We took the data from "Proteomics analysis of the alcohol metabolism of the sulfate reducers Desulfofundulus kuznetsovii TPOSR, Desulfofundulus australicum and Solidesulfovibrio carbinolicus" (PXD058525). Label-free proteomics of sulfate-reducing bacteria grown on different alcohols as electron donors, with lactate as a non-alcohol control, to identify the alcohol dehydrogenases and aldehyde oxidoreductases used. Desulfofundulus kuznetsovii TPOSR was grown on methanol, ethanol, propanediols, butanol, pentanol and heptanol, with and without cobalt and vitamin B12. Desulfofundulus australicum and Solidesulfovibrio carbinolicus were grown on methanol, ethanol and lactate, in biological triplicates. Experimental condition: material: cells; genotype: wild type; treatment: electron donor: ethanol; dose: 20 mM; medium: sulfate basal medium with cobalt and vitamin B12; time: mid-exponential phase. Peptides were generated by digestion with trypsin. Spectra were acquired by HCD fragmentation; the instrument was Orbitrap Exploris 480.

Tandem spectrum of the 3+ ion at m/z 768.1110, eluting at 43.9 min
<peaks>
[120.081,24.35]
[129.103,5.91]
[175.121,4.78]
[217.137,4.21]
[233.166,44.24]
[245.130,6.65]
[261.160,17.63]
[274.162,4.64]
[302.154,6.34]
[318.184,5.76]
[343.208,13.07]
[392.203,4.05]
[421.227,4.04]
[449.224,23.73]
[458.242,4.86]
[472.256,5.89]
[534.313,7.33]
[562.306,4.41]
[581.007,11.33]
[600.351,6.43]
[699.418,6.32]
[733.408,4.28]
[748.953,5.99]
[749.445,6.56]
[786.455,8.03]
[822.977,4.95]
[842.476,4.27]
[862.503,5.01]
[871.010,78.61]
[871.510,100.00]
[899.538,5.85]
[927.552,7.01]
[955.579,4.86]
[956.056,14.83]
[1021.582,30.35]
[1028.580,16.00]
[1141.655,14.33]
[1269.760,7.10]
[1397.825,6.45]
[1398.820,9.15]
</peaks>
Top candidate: FIMGIPFVQKIELSLKDAPR
Confidence: secure
Molecular formula: C108H176N26O27S | Monoisotopic mass: 2301.2919 Da | Mass error: +8.4 ppm | Share of listed intensity explained: 90% | Bond coverage: 15 of 19 | Source protein: TolC family protein (C3Y92_01715, A0A4P6HH02) | Protein positions: 325-344 | Precursor neutral mass: 2301.311 Da
Peaks accounted for: 120.081: F immonium, 175.121: y1, 217.137: int PF-CO, 233.166: a2, 245.130: int PF, 261.160: b2, 302.154: int IMG, 343.208: y3, 392.203: b3, 421.227: a4, 449.224: b4, 458.242: y4, 472.256: int PFVQ, 534.313: a5, 562.306: b5, 600.351: int PFVQK, 699.418: y6, 748.953: y13^2+, 786.455: y7, 862.503: y15-NH3^2+, 871.010: y15^2+, 871.510: y15^2+ iso1, 899.538: y8, 927.552: y16^2+, 956.056: y17^2+, 1021.582: y18^2+, 1028.580: y9, 1141.655: y10, 1269.760: y11, 1397.825: y12, 1398.820: y12 iso1